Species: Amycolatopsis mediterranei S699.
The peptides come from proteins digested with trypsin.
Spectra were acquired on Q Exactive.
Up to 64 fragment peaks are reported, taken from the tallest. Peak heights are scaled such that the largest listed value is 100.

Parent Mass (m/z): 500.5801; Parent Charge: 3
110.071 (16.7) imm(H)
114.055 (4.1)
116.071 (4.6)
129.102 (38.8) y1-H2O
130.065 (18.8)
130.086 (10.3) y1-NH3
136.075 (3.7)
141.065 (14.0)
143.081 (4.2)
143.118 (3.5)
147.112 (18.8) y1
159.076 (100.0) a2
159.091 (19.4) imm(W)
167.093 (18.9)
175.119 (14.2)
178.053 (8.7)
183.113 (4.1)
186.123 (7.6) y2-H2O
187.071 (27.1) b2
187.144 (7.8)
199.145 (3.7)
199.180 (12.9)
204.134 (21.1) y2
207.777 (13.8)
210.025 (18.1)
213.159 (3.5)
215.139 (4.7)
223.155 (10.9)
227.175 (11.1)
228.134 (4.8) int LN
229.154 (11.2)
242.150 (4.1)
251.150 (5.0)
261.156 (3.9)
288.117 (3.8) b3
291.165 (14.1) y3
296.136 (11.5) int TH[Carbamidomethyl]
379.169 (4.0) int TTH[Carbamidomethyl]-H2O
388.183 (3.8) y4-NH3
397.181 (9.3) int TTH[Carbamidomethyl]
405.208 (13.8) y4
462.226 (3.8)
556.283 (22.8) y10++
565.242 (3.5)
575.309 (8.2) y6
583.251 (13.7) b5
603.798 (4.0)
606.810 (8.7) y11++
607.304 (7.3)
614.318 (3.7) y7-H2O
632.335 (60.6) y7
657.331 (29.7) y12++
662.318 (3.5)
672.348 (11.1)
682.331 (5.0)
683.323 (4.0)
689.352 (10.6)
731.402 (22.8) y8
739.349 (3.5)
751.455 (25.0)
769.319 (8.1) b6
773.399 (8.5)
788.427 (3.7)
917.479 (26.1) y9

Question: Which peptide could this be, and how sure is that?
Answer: DATTH[Carbamidomethyl]WVGGLNSGK (0.90)